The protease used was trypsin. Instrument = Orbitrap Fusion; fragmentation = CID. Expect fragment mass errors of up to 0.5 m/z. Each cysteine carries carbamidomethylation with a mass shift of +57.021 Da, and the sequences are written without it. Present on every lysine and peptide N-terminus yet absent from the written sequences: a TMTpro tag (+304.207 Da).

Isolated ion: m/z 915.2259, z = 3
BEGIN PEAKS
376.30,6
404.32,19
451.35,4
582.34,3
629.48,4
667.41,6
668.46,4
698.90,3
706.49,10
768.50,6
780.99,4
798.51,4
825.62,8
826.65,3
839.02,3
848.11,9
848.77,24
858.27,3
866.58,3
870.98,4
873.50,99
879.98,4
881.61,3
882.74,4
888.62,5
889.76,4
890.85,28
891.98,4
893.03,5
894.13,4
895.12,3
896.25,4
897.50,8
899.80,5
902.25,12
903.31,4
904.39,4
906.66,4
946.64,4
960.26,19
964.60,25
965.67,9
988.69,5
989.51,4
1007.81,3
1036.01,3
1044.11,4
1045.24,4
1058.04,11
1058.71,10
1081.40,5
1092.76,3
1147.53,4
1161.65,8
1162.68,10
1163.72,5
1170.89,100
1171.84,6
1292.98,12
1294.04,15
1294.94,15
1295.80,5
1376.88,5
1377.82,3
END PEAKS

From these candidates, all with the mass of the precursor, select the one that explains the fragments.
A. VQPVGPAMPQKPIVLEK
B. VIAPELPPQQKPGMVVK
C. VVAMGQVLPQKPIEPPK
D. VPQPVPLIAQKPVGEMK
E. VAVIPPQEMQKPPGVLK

It is D, VPQPVPLIAQKPVGEMK. Matches (b and y ions) = 8 for A, 7 for B, 6 for C, 17 for D and 5 for E.

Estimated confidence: confident, 99%
Ions assigned:
m/z 376.30: a1
m/z 404.32: b1
m/z 451.35: y1
m/z 582.34: y2
m/z 629.48: b3
m/z 768.50: y4
m/z 798.51: y9++
m/z 825.62: b5
m/z 826.65: b5 M+1
m/z 890.85: b11++
m/z 946.64: y6-H2O
m/z 960.26: y12++
m/z 964.60: y6
m/z 965.67: y6 M+1
m/z 988.69: b13++
m/z 1058.04: y14++
m/z 1170.89: y16++